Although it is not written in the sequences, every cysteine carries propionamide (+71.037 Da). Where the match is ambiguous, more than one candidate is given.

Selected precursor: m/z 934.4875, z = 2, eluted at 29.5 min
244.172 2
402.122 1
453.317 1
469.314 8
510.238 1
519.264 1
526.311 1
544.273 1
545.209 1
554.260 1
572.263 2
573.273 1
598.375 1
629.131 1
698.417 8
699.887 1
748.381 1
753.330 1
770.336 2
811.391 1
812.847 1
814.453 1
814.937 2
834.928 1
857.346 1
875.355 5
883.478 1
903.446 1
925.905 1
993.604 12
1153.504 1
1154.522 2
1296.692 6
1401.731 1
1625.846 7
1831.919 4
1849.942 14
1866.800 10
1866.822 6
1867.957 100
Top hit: ELNNTCEPVVTQPKPK
Probability correct: 90%
Calculated mass: 1866.9509 Da; Error: +5.1 ppm; Protein's organism: Homo sapiens; Observed mass: 1866.960 Da; Order taken from the database: E1-L2, N3-T5, C6-E7, P8-V10, T11-Q12, P13-K16
Peaks accounted for: y4 469.314 | y6 698.417 | y9 993.604 | y11 1296.692 | y14 1625.846 | b5 572.263 | b7 875.355 | b5-H2O 554.260 | b7-H2O 857.346 | b10-NH3 1153.504 | a5 544.273 | parent 1867.957

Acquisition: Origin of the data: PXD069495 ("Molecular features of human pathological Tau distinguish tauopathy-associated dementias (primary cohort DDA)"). Species sampled: Homo sapiens. Experimental condition: material: cerebral cortex; clinical group: chronic traumatic encephalopathy; extract: sarkosyl-insoluble fraction. Enzyme used for proteolysis: trypsin. The experiment used timsTOF Pro as its mass spectrometer.